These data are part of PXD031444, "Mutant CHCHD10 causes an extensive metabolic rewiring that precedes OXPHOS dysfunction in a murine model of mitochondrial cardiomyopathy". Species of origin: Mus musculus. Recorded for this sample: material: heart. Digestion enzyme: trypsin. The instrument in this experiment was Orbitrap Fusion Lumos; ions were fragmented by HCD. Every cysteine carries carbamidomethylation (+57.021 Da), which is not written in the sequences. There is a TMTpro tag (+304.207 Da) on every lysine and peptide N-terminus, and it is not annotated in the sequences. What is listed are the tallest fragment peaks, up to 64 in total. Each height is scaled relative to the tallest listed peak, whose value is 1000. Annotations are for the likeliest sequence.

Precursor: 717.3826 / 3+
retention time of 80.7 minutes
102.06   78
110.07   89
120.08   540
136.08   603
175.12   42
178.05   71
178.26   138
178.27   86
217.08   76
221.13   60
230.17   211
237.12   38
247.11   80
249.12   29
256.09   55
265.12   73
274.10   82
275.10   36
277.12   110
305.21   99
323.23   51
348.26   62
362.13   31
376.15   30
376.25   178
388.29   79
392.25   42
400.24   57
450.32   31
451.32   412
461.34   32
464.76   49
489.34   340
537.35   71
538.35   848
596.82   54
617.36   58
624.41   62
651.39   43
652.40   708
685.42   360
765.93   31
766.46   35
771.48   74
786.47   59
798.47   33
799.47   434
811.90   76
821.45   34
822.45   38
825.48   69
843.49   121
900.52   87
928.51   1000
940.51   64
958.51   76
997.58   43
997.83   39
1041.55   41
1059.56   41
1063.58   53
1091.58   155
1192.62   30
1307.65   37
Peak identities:
  451.32 y1 +K
  538.35 y2 +S
  685.42 y3 +F
  786.47 y4 +T
  843.49 y5 +G
  958.51 y6 +D
  1059.56 y7 +T
  376.25 b1 +A
  489.34 b2 +L
  652.40 b3 +Y
  799.47 b4 +F
  928.51 b5 +E
  1091.58 b6 +Y
  1192.62 b7 +T
  1307.65 b8 +D
  825.48 y5-H2O
  940.51 y6-H2O
  1041.55 y7-H2O
  348.26 a1
  461.34 a2
  624.41 a3
  771.48 a4
  900.52 a5
  1063.58 a6
  217.08 internal TD
  221.13 internal TF-CO
  237.12 internal YT-CO
  247.11 internal YT-H2O
  249.12 internal TF
  256.09 internal TDG-H2O
  265.12 internal YT
  274.10 internal TDG
  277.12 internal FE
  102.06 imm(E)
  120.08 imm(F)
  136.08 imm(Y)
  305.21 whole tag
Possible identities:
#1 ALYFEYTDGTFSK (99%)
Monoisotopic mass: 2149.1229 Da; Precursor mass error: +1.4 ppm; Intensity explained: 82%; Cleavages seen: 12 of 12; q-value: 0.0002; Species: Mus musculus; Observed mass: 2149.126 Da